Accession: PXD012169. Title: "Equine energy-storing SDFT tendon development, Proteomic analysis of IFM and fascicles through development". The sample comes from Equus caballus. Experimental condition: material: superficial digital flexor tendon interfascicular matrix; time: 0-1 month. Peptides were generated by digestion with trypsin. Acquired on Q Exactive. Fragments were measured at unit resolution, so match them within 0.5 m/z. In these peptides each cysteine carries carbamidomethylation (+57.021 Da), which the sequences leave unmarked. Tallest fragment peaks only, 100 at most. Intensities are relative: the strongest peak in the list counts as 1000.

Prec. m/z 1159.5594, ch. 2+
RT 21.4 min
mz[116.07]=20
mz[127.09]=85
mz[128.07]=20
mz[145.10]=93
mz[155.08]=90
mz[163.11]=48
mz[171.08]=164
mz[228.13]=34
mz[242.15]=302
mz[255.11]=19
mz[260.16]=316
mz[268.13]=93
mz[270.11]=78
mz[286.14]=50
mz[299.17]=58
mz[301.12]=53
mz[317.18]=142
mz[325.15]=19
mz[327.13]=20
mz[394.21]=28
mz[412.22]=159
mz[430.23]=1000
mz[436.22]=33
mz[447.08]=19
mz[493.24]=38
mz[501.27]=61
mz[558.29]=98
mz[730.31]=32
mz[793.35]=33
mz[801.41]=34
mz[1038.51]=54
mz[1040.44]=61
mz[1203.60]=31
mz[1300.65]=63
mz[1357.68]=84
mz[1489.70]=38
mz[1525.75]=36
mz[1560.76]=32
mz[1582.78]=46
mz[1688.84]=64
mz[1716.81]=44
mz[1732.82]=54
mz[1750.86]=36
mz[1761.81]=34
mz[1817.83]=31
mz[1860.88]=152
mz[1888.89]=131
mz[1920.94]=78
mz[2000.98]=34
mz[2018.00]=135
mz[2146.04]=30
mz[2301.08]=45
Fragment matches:
y2-H2O or b3-H2O: 242.15
y2: 260.16
y3-H2O: 299.17
y3: 317.18
y4-H2O: 412.22
y4: 430.23
b6-H2O: 493.24
b16^2: 730.31
a21: 1860.88
b21: 1888.89
Rank 1: AGMPGPP(ox)GPVGPKGENGSVGEP(ox)GP(ox)K (speculative, 20%); else ATQGEQDNYEM(ox)HVRAANIVR (speculative, 5%)
Precursor neutral mass: 2317.104 Da